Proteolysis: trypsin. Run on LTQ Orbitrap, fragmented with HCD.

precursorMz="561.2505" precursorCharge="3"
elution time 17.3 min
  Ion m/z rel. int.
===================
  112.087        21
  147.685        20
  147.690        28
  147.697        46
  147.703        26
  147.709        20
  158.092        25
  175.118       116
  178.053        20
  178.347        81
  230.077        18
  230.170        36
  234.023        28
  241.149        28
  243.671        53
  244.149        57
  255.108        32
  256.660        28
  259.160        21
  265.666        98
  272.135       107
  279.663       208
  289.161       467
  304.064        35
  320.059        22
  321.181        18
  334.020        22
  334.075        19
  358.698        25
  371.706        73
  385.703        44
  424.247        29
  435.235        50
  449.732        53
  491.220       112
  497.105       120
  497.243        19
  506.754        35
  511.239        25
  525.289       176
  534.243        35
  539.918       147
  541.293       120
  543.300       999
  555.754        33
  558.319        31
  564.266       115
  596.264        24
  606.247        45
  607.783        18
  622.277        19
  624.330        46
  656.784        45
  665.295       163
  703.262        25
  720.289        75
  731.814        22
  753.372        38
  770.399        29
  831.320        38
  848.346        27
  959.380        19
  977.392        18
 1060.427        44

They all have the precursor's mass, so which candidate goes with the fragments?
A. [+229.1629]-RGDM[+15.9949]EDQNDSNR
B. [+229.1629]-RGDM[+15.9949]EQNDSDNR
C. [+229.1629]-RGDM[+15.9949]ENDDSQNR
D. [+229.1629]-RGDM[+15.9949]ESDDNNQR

Candidate B. Matching the b and y ions to the spectrum gives 8 for A, 10 for B, 6 for C and 5 for D.

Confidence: firm, 99%
Assigned peaks:
- y1, 175.118
- y2, 289.161
- y4, 491.220
- y5, 606.247
- y6, 720.289
- y7, 848.346
- y8, 977.392
- b3, 558.319
- b3++, 279.663
- b8++, 596.264
- y1-NH3, 158.092
- y2-NH3, 272.135
- y6-NH3, 703.262
- y7-NH3, 831.320
- y8-H2O, 959.380
- y9-CH4SO, 1060.427
- b3-NH3, 541.293
- b5-CH4SO, 770.399
- precursor-CH4SO+++, 539.918
- imm(R-NH3), 112.087
- tag ion, 230.170